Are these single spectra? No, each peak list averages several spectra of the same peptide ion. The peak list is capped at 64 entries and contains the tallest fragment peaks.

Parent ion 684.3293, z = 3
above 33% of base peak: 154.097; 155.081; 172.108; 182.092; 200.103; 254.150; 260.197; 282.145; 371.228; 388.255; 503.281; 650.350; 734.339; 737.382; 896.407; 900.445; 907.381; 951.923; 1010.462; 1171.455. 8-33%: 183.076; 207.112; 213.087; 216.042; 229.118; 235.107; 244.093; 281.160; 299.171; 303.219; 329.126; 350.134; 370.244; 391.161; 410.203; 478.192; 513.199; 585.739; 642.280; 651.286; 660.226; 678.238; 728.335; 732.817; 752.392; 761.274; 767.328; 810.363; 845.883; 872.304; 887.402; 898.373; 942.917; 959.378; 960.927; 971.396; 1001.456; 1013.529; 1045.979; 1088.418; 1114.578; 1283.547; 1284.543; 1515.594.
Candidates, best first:
1. QAVET(ph)AKETLYSFDQLK (leaning, 80%)
2. QAVETAKET(ph)LYSFDQLK (doubtful, 15%)
Positional isomers that this scan does not fully resolve.
Species: Escherichia coli
Annotated peaks (best match):
260.197 → y2
388.255 → y3
503.281 → y4
650.350 → y5
737.382 → y6
900.445 → y7
1013.529 → y8
1114.578 → y9
200.103 → b2
299.171 → b3
370.244 → y3-H2O
371.228 → y3-NH3
182.092 → b2-H2O
183.076 → b2-NH3
281.160 → b3-H2O
282.145 → b3-NH3
410.203 → b4-H2O
172.108 → a2
207.112 → int. SF-CO
229.118 → int. VE
235.107 → int. SF
244.093 → int. DQ
350.134 → int. SFD
391.161 → int. FDQ
478.192 → int. SFDQ
513.199 → int. YSFD

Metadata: The sample derives from Escherichia coli. Fragmentation used: HCD.